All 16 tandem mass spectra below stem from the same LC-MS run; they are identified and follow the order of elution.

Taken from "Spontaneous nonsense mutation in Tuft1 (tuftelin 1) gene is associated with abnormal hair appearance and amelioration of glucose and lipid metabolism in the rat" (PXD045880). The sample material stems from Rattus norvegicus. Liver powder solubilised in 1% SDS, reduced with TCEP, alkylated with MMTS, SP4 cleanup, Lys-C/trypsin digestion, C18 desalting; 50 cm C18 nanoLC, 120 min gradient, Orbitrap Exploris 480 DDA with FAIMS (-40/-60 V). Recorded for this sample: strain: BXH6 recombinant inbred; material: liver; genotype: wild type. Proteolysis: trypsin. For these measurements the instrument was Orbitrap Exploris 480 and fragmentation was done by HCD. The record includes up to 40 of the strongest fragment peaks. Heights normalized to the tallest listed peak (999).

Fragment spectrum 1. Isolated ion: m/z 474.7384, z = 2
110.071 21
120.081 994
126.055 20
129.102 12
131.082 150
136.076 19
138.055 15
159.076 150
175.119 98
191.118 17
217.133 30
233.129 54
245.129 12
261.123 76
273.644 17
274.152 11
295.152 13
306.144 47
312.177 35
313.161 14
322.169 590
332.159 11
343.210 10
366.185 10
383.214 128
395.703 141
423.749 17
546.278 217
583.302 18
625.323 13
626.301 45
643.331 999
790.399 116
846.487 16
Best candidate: SAFPYAHR, very strong, 99%
Annotation:
110.071 21 immonium H
120.081 994 immonium F
126.055 20 ?
129.102 12 ?
131.082 150 a(2)
136.076 19 immonium Y
138.055 15 ?
159.076 150 b(2)
175.119 98 y(1)
191.118 17 ?
217.133 30 internal FP-CO
233.129 54 internal PY-CO
245.129 12 internal FP
261.123 76 internal PY
273.644 17 y(4)^2
274.152 11 ?
295.152 13 y(2)-NH3
306.144 47 b(3)
312.177 35 y(2)
313.161 14 ?
322.169 590 y(5)^2
332.159 11 internal PYA
343.210 10 ?
366.185 10 y(3)-NH3
383.214 128 y(3)
395.703 141 y(6)^2
423.749 17 ?
546.278 217 y(4)
583.302 18 ?
625.323 13 ?
626.301 45 y(5)-NH3
643.331 999 y(5)
790.399 116 y(6)
846.487 16 ?

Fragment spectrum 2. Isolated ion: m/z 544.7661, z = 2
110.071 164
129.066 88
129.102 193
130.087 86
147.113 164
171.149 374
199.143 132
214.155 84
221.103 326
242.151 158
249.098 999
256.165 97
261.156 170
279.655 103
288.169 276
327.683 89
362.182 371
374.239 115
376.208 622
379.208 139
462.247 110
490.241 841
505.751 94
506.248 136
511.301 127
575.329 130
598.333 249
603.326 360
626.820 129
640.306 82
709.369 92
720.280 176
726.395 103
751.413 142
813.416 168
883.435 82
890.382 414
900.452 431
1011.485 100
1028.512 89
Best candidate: VVGIC(mmts)GTHEK, strong, 90%
Annotation:
110.071 164 immonium H
129.066 88 ?
129.102 193 y(1)-H2O
130.087 86 y(1)-NH3
147.113 164 y(1)
171.149 374 a(2)
199.143 132 b(2)
214.155 84 ?
221.103 326 ?
242.151 158 ?
249.098 999 ?
256.165 97 b(3)
261.156 170 ?
279.655 103 ?
288.169 276 ?
327.683 89 ?
362.182 371 ?
374.239 115 ?
376.208 622 ?
379.208 139 ?
462.247 110 ?
490.241 841 ?
505.751 94 ?
506.248 136 ?
511.301 127 ?
575.329 130 ?
598.333 249 ?
603.326 360 ?
626.820 129 ?
640.306 82 ?
709.369 92 ?
720.280 176 y(6)
726.395 103 ?
751.413 142 ?
813.416 168 ?
883.435 82 ?
890.382 414 y(8)
900.452 431 ?
1011.485 100 ?
1028.512 89 ?

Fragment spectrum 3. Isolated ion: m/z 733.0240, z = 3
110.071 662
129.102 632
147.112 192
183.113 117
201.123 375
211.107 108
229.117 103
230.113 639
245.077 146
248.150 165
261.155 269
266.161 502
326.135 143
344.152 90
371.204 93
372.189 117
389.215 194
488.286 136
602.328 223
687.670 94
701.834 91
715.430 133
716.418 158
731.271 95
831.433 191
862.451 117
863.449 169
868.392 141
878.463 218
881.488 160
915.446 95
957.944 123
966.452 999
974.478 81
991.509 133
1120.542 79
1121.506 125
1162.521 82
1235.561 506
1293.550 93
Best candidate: HKPVTNQVEC(mmts)HPYLTQEK, strong, 90%
Annotation:
110.071 662 immonium H
129.102 632 y(1)-H2O
147.112 192 y(1)
183.113 117 ?
201.123 375 ?
211.107 108 ?
229.117 103 ?
230.113 639 ?
245.077 146 ?
248.150 165 b(2)-H2O
261.155 269 ?
266.161 502 b(2)
326.135 143 ?
344.152 90 ?
371.204 93 ?
372.189 117 ?
389.215 194 ?
488.286 136 ?
602.328 223 ?
687.670 94 ?
701.834 91 ?
715.430 133 ?
716.418 158 ?
731.271 95 ?
831.433 191 ?
862.451 117 ?
863.449 169 ?
868.392 141 y(14)^2
878.463 218 y(7)
881.488 160 ?
915.446 95 ?
957.944 123 y(16)-NH3^2
966.452 999 y(16)^2
974.478 81 ?
991.509 133 ?
1120.542 79 ?
1121.506 125 ?
1162.521 82 ?
1235.561 506 ?
1293.550 93 y(10)

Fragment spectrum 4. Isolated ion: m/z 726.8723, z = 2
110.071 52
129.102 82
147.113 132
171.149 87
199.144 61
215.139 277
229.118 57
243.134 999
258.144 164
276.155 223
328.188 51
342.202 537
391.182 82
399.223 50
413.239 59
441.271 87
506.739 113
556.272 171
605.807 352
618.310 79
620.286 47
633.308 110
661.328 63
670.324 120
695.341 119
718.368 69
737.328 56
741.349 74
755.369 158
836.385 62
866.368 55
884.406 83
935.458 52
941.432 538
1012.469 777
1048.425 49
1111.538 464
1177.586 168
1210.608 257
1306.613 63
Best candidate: IEVVAGEHNIDEK, very strong, 99%
Annotation:
110.071 52 immonium H
129.102 82 y(1)-H2O
147.113 132 y(1)
171.149 87 internal VV-CO
199.144 61 internal VV
215.139 277 a(2)
229.118 57 internal EV
243.134 999 b(2)
258.144 164 y(2)-H2O
276.155 223 y(2)
328.188 51 internal EVV
342.202 537 b(3)
391.182 82 y(3)
399.223 50 internal EVVA
413.239 59 ?
441.271 87 b(4)
506.739 113 y(9)^2
556.272 171 y(10)^2
605.807 352 y(11)^2
618.310 79 y(5)
620.286 47 ?
633.308 110 ?
661.328 63 y(12)-H2O^2
670.324 120 y(12)^2
695.341 119 ?
718.368 69 ?
737.328 56 ?
741.349 74 ?
755.369 158 y(6)
836.385 62 ?
866.368 55 ?
884.406 83 y(7)
935.458 52 ?
941.432 538 y(8)
1012.469 777 y(9)
1048.425 49 ?
1111.538 464 y(10)
1177.586 168 b(11)
1210.608 257 y(11)
1306.613 63 ?

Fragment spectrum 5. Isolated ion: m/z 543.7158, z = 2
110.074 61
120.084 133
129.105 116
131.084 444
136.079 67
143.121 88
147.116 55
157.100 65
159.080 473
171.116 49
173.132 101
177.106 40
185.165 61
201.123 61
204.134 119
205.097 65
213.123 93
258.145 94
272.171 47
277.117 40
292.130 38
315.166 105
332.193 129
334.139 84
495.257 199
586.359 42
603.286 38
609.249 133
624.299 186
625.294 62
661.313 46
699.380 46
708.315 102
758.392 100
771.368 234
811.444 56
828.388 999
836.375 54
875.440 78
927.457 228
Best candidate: C(mmts)TQVC(mmts)STPR, strong, 90%
Annotation:
110.074 61 ?
120.084 133 ?
129.105 116 ?
131.084 444 ?
136.079 67 ?
143.121 88 ?
147.116 55 ?
157.100 65 ?
159.080 473 ?
171.116 49 ?
173.132 101 ?
177.106 40 ?
185.165 61 ?
201.123 61 ?
204.134 119 ?
205.097 65 ?
213.123 93 ?
258.145 94 ?
272.171 47 y(2)
277.117 40 ?
292.130 38 ?
315.166 105 ?
332.193 129 ?
334.139 84 ?
495.257 199 ?
586.359 42 ?
603.286 38 ?
609.249 133 y(5)
624.299 186 ?
625.294 62 ?
661.313 46 ?
699.380 46 ?
708.315 102 y(6)
758.392 100 ?
771.368 234 ?
811.444 56 ?
828.388 999 ?
836.375 54 y(7)
875.440 78 ?
927.457 228 ?
Another precursor seems to contribute: SAVGFEYQGK, charge 2, m/z 543.27; its peaks: y(2) 204.134, b(3) 258.145, b(4) 315.166, y(3) 332.193, y(4) 495.257, y(5) 624.299, y(6) 771.368, y(7) 828.388, y(8) 927.457

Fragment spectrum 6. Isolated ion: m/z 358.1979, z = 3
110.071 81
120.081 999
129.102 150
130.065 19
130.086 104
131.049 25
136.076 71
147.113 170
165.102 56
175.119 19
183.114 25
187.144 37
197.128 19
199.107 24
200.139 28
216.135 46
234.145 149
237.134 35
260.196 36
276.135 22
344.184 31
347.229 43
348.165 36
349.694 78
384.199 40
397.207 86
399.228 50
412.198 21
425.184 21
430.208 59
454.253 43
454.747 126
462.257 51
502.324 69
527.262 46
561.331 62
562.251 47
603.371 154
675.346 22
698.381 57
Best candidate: FQVHVDISK, very strong, 99%
Annotation:
110.071 81 immonium H
120.081 999 immonium F
129.102 150 y(1)-H2O
130.065 19 ?
130.086 104 y(1)-NH3
131.049 25 ?
136.076 71 ?
147.113 170 y(1)
165.102 56 ?
175.119 19 ?
183.114 25 ?
187.144 37 ?
197.128 19 ?
199.107 24 ?
200.139 28 ?
216.135 46 y(2)-H2O
234.145 149 y(2)
237.134 35 internal VH
260.196 36 ?
276.135 22 b(2)
344.184 31 ?
347.229 43 y(3)
348.165 36 ?
349.694 78 y(6)^2
384.199 40 ?
397.207 86 ?
399.228 50 y(7)^2
412.198 21 ?
425.184 21 ?
430.208 59 ?
454.253 43 y(8)-H2O^2
454.747 126 y(8)-NH3^2
462.257 51 y(4)
502.324 69 ?
527.262 46 ?
561.331 62 ?
562.251 47 ?
603.371 154 ?
675.346 22 ?
698.381 57 y(6)

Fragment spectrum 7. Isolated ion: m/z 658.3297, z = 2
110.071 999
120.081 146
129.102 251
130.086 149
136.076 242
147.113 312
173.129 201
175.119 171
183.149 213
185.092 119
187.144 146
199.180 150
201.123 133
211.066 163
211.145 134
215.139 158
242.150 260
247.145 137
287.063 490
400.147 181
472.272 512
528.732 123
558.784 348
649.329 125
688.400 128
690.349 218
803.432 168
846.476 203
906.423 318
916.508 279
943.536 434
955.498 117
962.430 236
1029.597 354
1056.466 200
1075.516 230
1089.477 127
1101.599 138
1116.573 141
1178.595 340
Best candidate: HC(mmts)ILDVSGNAIK, very strong, 99%
Annotation:
110.071 999 immonium H
120.081 146 ?
129.102 251 y(1)-H2O
130.086 149 y(1)-NH3
136.076 242 ?
147.113 312 y(1)
173.129 201 ?
175.119 171 ?
183.149 213 ?
185.092 119 ?
187.144 146 ?
199.180 150 ?
201.123 133 ?
211.066 163 ?
211.145 134 ?
215.139 158 ?
242.150 260 ?
247.145 137 ?
287.063 490 b(2)
400.147 181 b(3)
472.272 512 ?
528.732 123 b(10)^2
558.784 348 ?
649.329 125 precursor-H2O^2
688.400 128 y(7)
690.349 218 ?
803.432 168 y(8)
846.476 203 ?
906.423 318 ?
916.508 279 y(9)
943.536 434 ?
955.498 117 ?
962.430 236 ?
1029.597 354 y(10)
1056.466 200 b(10)
1075.516 230 ?
1089.477 127 ?
1101.599 138 ?
1116.573 141 ?
1178.595 340 y(11)

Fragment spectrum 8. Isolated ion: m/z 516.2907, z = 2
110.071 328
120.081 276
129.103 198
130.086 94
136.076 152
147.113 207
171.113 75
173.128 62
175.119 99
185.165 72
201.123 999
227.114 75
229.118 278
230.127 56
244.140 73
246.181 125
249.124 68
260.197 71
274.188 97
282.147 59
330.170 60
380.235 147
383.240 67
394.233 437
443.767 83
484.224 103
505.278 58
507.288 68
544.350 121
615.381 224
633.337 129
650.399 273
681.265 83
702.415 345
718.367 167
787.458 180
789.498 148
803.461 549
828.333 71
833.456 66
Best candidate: DLTSAGNLLK, very strong, 99%
Annotation:
110.071 328 ?
120.081 276 ?
129.103 198 y(1)-H2O
130.086 94 y(1)-NH3
136.076 152 ?
147.113 207 y(1)
171.113 75 ?
173.128 62 ?
175.119 99 ?
185.165 72 ?
201.123 999 a(2)
227.114 75 ?
229.118 278 b(2)
230.127 56 ?
244.140 73 ?
246.181 125 ?
249.124 68 ?
260.197 71 y(2)
274.188 97 ?
282.147 59 ?
330.170 60 b(3)
380.235 147 ?
383.240 67 ?
394.233 437 ?
443.767 83 ?
484.224 103 ?
505.278 58 ?
507.288 68 precursor-H2O^2
544.350 121 y(5)
615.381 224 y(6)
633.337 129 ?
650.399 273 ?
681.265 83 ?
702.415 345 y(7)
718.367 167 ?
787.458 180 ?
789.498 148 ?
803.461 549 y(8)
828.333 71 ?
833.456 66 ?

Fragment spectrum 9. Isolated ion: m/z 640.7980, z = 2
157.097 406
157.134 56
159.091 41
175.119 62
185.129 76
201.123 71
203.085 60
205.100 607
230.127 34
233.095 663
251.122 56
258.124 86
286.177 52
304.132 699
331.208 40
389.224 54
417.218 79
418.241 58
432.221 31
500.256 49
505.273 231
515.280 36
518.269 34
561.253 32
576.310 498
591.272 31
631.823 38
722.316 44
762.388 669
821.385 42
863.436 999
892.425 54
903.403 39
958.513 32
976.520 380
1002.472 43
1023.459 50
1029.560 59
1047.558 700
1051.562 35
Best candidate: AWMAVMSEAER, strong, 90%
Annotation:
157.097 406 ?
157.134 56 ?
159.091 41 immonium W
175.119 62 y(1)
185.129 76 ?
201.123 71 ?
203.085 60 ?
205.100 607 ?
230.127 34 a(2)
233.095 663 ?
251.122 56 ?
258.124 86 b(2)
286.177 52 ?
304.132 699 ?
331.208 40 ?
389.224 54 ?
417.218 79 ?
418.241 58 ?
432.221 31 ?
500.256 49 ?
505.273 231 ?
515.280 36 ?
518.269 34 ?
561.253 32 ?
576.310 498 ?
591.272 31 y(5)
631.823 38 ?
722.316 44 y(6)
762.388 669 ?
821.385 42 y(7)
863.436 999 ?
892.425 54 y(8)
903.403 39 ?
958.513 32 ?
976.520 380 ?
1002.472 43 ?
1023.459 50 y(9)
1029.560 59 ?
1047.558 700 ?
1051.562 35 ?

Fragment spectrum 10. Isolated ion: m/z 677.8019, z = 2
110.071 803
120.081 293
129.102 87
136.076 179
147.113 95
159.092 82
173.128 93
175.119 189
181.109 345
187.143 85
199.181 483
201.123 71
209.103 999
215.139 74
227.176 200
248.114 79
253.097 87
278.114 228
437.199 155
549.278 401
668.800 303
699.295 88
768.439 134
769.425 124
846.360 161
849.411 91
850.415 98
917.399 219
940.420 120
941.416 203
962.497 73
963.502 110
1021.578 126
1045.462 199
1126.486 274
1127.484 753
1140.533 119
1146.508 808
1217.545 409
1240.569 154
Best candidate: HATQAFFDC(mmts)LR, strong, 90%
Annotation:
110.071 803 immonium H
120.081 293 immonium F
129.102 87 ?
136.076 179 ?
147.113 95 ?
159.092 82 ?
173.128 93 ?
175.119 189 y(1)
181.109 345 a(2)
187.143 85 ?
199.181 483 ?
201.123 71 ?
209.103 999 b(2)
215.139 74 ?
227.176 200 ?
248.114 79 ?
253.097 87 ?
278.114 228 ?
437.199 155 y(3)
549.278 401 ?
668.800 303 precursor-H2O^2
699.295 88 y(5)
768.439 134 ?
769.425 124 ?
846.360 161 y(6)
849.411 91 ?
850.415 98 ?
917.399 219 y(7)
940.420 120 ?
941.416 203 ?
962.497 73 ?
963.502 110 ?
1021.578 126 ?
1045.462 199 y(8)
1126.486 274 ?
1127.484 753 ?
1140.533 119 ?
1146.508 808 y(9)
1217.545 409 y(10)
1240.569 154 ?

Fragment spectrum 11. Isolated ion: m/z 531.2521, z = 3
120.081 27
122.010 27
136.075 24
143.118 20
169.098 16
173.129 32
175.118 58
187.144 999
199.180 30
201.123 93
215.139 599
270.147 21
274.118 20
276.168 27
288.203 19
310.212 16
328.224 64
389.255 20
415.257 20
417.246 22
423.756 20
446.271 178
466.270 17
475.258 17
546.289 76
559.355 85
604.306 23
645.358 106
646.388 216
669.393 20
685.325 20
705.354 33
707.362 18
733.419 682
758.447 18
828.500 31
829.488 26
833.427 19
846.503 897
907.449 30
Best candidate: VQEEAQC(mmts)LVEELR, strong, 90%
Annotation:
120.081 27 ?
122.010 27 ?
136.075 24 ?
143.118 20 ?
169.098 16 ?
173.129 32 ?
175.118 58 y(1)
187.144 999 ?
199.180 30 ?
201.123 93 ?
215.139 599 ?
270.147 21 ?
274.118 20 ?
276.168 27 ?
288.203 19 y(2)
310.212 16 ?
328.224 64 ?
389.255 20 ?
415.257 20 ?
417.246 22 y(3)
423.756 20 ?
446.271 178 ?
466.270 17 ?
475.258 17 ?
546.289 76 y(4)
559.355 85 ?
604.306 23 ?
645.358 106 y(5)
646.388 216 ?
669.393 20 ?
685.325 20 b(6)
705.354 33 ?
707.362 18 ?
733.419 682 ?
758.447 18 y(6)
828.500 31 ?
829.488 26 ?
833.427 19 ?
846.503 897 ?
907.449 30 y(7)
Another precursor seems to contribute: TLLSSLGITR, charge 2, m/z 530.82; its peaks: b(2) 215.139, y(2) 276.168, b(3) 328.224, y(3) 389.255, b(4) 415.257, y(4) 446.271, y(5) 559.355, y(6) 646.388, y(7) 733.419, y(8) 846.503

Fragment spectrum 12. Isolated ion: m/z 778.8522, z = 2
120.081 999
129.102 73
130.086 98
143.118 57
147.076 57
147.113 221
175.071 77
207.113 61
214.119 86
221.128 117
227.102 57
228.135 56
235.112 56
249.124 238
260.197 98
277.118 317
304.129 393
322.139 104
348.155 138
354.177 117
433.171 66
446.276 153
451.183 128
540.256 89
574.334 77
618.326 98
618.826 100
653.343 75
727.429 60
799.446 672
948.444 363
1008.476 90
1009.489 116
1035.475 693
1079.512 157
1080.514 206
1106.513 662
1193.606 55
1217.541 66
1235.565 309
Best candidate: SSFEASC(mmts)PQQWIK, very strong, 99%
Annotation:
120.081 999 immonium F
129.102 73 y(1)-H2O
130.086 98 y(1)-NH3
143.118 57 ?
147.076 57 a(2)
147.113 221 y(1)
175.071 77 b(2)
207.113 61 ?
214.119 86 ?
221.128 117 ?
227.102 57 ?
228.135 56 ?
235.112 56 ?
249.124 238 internal FE-CO
260.197 98 y(2)
277.118 317 internal FE
304.129 393 b(3)-H2O
322.139 104 b(3)
348.155 138 internal FEA
354.177 117 internal PQQ
433.171 66 b(4)-H2O
446.276 153 y(3)
451.183 128 b(4)
540.256 89 internal PQQW
574.334 77 y(4)
618.326 98 ?
618.826 100 ?
653.343 75 internal PQQWI
727.429 60 ?
799.446 672 y(6)
948.444 363 y(7)
1008.476 90 ?
1009.489 116 ?
1035.475 693 y(8)
1079.512 157 ?
1080.514 206 ?
1106.513 662 y(9)
1193.606 55 ?
1217.541 66 y(10)-H2O
1235.565 309 y(10)

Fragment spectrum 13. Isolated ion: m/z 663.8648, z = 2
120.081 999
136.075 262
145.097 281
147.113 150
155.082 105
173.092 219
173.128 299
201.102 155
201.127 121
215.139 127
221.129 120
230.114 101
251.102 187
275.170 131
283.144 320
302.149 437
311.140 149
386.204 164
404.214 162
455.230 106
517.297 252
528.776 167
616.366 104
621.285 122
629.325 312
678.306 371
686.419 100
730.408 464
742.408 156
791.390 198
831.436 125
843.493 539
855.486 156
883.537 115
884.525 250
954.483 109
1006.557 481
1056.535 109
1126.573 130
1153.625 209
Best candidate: ATFYLNVLEQK as its M+1 isotope, strong, 90%
Annotation:
120.081 999 immonium F
136.075 262 immonium Y
145.097 281 a(2)
147.113 150 y(1)
155.082 105 b(2)-H2O
173.092 219 b(2)
173.128 299 ?
201.102 155 ?
201.127 121 ?
215.139 127 ?
221.129 120 ?
230.114 101 ?
251.102 187 ?
275.170 131 y(2)
283.144 320 internal FY-CO
302.149 437 b(3)-H2O
311.140 149 internal FY
386.204 164 y(3)-H2O
404.214 162 y(3)
455.230 106 ?
517.297 252 y(4)
528.776 167 ?
616.366 104 y(5)
621.285 122 ?
629.325 312 ?
678.306 371 ?
686.419 100 ?
730.408 464 y(6)
742.408 156 ?
791.390 198 ?
831.436 125 ?
843.493 539 y(7)
855.486 156 ?
883.537 115 ?
884.525 250 ?
954.483 109 ?
1006.557 481 y(8)
1056.535 109 ?
1126.573 130 ?
1153.625 209 y(9)

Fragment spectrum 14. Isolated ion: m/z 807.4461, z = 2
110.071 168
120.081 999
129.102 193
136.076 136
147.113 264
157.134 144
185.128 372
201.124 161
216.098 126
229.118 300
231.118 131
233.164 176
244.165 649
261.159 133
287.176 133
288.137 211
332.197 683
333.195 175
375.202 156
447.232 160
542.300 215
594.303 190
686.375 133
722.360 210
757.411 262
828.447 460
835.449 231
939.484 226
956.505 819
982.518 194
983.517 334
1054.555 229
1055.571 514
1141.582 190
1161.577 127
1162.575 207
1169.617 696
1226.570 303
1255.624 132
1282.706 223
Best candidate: LAFLNVQAAEEALPK, very strong, 99%
Annotation:
110.071 168 ?
120.081 999 immonium F
129.102 193 y(1)-H2O
136.076 136 ?
147.113 264 y(1)
157.134 144 a(2)
185.128 372 b(2)
201.124 161 ?
216.098 126 ?
229.118 300 ?
231.118 131 ?
233.164 176 internal FL-CO
244.165 649 y(2)
261.159 133 internal FL
287.176 133 ?
288.137 211 ?
332.197 683 b(3)
333.195 175 ?
375.202 156 internal FLN
447.232 160 ?
542.300 215 b(5)-NH3
594.303 190 ?
686.375 133 y(6)
722.360 210 ?
757.411 262 y(7)
828.447 460 y(8)
835.449 231 ?
939.484 226 y(9)-NH3
956.505 819 y(9)
982.518 194 ?
983.517 334 ?
1054.555 229 ?
1055.571 514 y(10)
1141.582 190 ?
1161.577 127 ?
1162.575 207 ?
1169.617 696 y(11)
1226.570 303 ?
1255.624 132 ?
1282.706 223 y(12)
Another precursor seems to contribute: LDENSAFLQFNWK, charge 2, m/z 806.39; its peaks: b(2) 229.118, y(2) 333.195, y(3) 447.232, y(4) 594.303, y(5) 722.360, y(6) 835.449, y(7) 982.518

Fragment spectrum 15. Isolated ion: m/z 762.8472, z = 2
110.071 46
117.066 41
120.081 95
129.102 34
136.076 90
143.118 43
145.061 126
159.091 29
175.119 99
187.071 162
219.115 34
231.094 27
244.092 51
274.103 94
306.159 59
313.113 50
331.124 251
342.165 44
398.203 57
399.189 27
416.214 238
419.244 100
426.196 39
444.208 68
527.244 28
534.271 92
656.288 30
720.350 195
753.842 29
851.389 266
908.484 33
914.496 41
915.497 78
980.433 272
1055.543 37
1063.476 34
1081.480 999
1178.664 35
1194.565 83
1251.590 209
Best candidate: SGEGITEMWDIMR, very strong, 99%
Annotation:
110.071 46 ?
117.066 41 a(2)
120.081 95 ?
129.102 34 ?
136.076 90 ?
143.118 43 ?
145.061 126 b(2)
159.091 29 immonium W
175.119 99 y(1)
187.071 162 internal GE
219.115 34 ?
231.094 27 ?
244.092 51 internal GEG
274.103 94 b(3)
306.159 59 y(2)
313.113 50 b(4)-H2O
331.124 251 b(4)
342.165 44 ?
398.203 57 ?
399.189 27 ?
416.214 238 a(5)
419.244 100 y(3)
426.196 39 y(6)^2
444.208 68 b(5)
527.244 28 b(6)-H2O
534.271 92 y(4)
656.288 30 b(7)-H2O
720.350 195 y(5)
753.842 29 precursor-H2O^2
851.389 266 y(6)
908.484 33 ?
914.496 41 ?
915.497 78 ?
980.433 272 y(7)
1055.543 37 ?
1063.476 34 y(8)-H2O
1081.480 999 y(8)
1178.664 35 ?
1194.565 83 y(9)
1251.590 209 y(10)

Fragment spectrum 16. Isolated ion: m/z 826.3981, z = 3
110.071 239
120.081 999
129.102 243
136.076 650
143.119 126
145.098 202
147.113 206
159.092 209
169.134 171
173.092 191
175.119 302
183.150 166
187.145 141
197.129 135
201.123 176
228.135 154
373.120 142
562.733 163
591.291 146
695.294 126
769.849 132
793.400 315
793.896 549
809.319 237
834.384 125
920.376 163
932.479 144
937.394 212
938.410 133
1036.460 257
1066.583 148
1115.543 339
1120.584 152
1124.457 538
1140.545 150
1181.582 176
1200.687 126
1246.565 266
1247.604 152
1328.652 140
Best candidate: TADQTSLHLVDFLVQNC(mmts)GNLDK, strong, 90%
Annotation:
110.071 239 immonium H
120.081 999 immonium F
129.102 243 y(1)-H2O
136.076 650 ?
143.119 126 ?
145.098 202 a(2)
147.113 206 y(1)
159.092 209 ?
169.134 171 ?
173.092 191 b(2)
175.119 302 ?
183.150 166 ?
187.145 141 ?
197.129 135 ?
201.123 176 ?
228.135 154 ?
373.120 142 ?
562.733 163 ?
591.291 146 b(11)^2
695.294 126 y(6)
769.849 132 ?
793.400 315 ?
793.896 549 ?
809.319 237 y(7)
834.384 125 ?
920.376 163 y(8)-NH3
932.479 144 ?
937.394 212 y(8)
938.410 133 ?
1036.460 257 y(9)
1066.583 148 ?
1115.543 339 ?
1120.584 152 ?
1124.457 538 ?
1140.545 150 ?
1181.582 176 b(11)
1200.687 126 ?
1246.565 266 ?
1247.604 152 ?
1328.652 140 b(12)